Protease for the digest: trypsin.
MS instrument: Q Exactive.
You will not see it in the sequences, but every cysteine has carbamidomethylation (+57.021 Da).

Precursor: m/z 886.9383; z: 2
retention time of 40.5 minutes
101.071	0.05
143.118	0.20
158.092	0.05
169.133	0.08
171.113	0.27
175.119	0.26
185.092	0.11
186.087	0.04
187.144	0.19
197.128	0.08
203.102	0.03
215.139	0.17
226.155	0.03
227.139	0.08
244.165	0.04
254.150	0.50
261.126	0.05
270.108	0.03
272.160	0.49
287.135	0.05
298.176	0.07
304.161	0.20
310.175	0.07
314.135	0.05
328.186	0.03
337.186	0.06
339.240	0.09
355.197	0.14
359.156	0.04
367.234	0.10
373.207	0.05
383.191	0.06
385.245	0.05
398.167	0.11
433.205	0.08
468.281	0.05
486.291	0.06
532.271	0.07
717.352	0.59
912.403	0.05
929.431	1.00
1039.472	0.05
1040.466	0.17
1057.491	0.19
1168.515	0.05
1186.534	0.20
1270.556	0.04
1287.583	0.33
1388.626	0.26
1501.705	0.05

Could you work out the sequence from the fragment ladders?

Charge 2+ and m/z 886.9383 put the neutral mass of the precursor at 1771.862 Da.

The y ions, taken from the C-terminus, build up from water plus a proton (19.018):
y1 175.119: +156.101 = R
y2 304.161: +129.042 = E
y3 433.205: +129.044 = E
y4 532.271: +99.066 = V
y6 717.352: +185.081 = a gap, perhaps A + N, or G + Q
y8 929.431: +212.079 = a gap, perhaps D + P
y9 1057.491: +128.060 = Q
y10 1186.534: +129.043 = E
y11 1287.583: +101.049 = T
y12 1388.626: +101.043 = T
y13 1501.705: +113.079 = L/I
MH+ minus the last y ion: 271.16 = an unassigned stretch

Stepping through the b ions from the N-terminus, beginning from a proton (1.007):
b2 171.113: +170.106 = a gap, perhaps A + V, or G + L/I
b3 272.160: +101.047 = T
b4 385.245: +113.085 = L/I
b5 486.291: +101.046 = T

From these steps alone: {170.106}TLTTEQ{212.079}{185.081}VEER. L = Leu or Ile.

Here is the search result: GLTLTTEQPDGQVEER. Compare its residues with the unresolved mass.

The gap of 170.106 is GL, calculated 170.106.
The gap of 212.079 is PD, calculated 212.080.
The gap of 185.081 is GQ, calculated 185.080.
Peptide mass: 1771.859 Da (calculated).

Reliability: very high, 99%
Annotation: 175.119 y1; 304.161 y2; 433.205 y3; 532.271 y4; 717.352 y6; 929.431 y8; 1057.491 y9; 1186.534 y10; 1287.583 y11; 1388.626 y12; 1501.705 y13; 171.113 b2; 272.160 b3; 385.245 b4; 486.291 b5; 158.092 y1-NH3; 287.135 y2-NH3; 912.403 y8-NH3; 1039.472 y9-H2O; 1040.466 y9-NH3; 1168.515 y10-H2O; 1270.556 y11-NH3; 254.150 b3-H2O; 367.234 b4-H2O; 468.281 b5-H2O; 143.118 a2; 244.165 a3; 185.092 int. TT-H2O; 186.087 int. GQ; 187.144 int. LT-CO; 197.128 int. LT-H2O; 203.102 int. TT; 215.139 int. LT; 270.108 int. PDG; 359.156 int. TEQ; 398.167 int. QPDG; 101.071 imm. Q